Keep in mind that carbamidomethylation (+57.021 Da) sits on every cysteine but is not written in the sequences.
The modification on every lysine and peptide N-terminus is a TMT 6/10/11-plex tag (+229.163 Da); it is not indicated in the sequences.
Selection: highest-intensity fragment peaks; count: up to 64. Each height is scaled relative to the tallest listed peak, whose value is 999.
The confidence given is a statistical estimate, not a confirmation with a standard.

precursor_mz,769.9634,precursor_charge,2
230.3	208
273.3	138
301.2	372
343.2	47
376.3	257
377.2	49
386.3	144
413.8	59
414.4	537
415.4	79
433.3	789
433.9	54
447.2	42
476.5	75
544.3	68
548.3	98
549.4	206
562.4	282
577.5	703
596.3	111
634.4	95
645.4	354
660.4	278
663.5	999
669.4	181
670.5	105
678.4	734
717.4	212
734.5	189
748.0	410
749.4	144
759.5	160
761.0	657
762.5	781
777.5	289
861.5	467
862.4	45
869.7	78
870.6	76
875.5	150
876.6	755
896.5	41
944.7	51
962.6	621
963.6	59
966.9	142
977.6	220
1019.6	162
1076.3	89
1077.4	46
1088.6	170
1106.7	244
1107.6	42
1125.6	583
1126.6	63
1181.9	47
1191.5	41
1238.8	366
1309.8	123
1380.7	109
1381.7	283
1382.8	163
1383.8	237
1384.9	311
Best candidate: ALYTVVTEGK
Estimated confidence: high, 99%
Mods: only the fixed ones | Calculated mass: 1537.9121 Da | Share of listed intensity explained: 73% | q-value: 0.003 | From protein: dTDP-glucose 4,6-dehydratase 1 (rfbB, P37759) | Organism: Escherichia coli | Neutral mass: 1537.912 Da | Residues the ladder does not order: none
Annotated peaks: 376.3 is y1, 433.3 is y2, 562.4 is y3, 663.5 is y4, 762.5 is y5, 861.5 is y6, 962.6 is y7, 1125.6 is y8, 1238.8 is y9, 301.2 is b1, 414.4 is b2, 577.5 is b3, 678.4 is b4, 777.5 is b5, 876.6 is b6, 977.6 is b7, 1106.7 is b8, 544.3 is y3-H2O, 645.4 is y4-H2O, 944.7 is y7-H2O, 660.4 is b4-H2O, 759.5 is b5-H2O, 1088.6 is b8-H2O, 273.3 is a1, 386.3 is a2, 549.4 is a3, 761.0 is parent-H2O 2+, 377.2 is y1 M+1, 415.4 is b2 M+1, 862.4 is y6 M+1, 963.6 is y7 M+1, 1126.6 is y8 M+1

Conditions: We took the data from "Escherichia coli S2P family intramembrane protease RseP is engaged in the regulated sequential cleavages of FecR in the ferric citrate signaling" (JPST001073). Taxon: Escherichia coli. The study searched for new substrates and physiological roles of the E. coli intramembrane protease RseP. Membrane fractions from a ΔrseA ΔrseP strain expressing wild-type RseP or the proteolytically inactive RseP(E23Q) (three biological replicates each) were compared by TMT 6-plex quantitative proteomics. Sample conditions: strain: K-12 ΔrseA ΔrseP (KK377); material: cells; extract: membrane fraction; medium: L broth with 0.4% glucose, 1 mM IPTG, 1 mM cAMP; time: mid-log phase; method: TMT 6-plex, SPS-MS3, Orbitrap Fusion Lumos, CID ion trap MS2; tmt channels: RseP wild type and RseP(E23Q) mutant, 3 replicates each. Protein digestion was performed with trypsin. The fragment scans are low resolution (about ±0.5 m/z).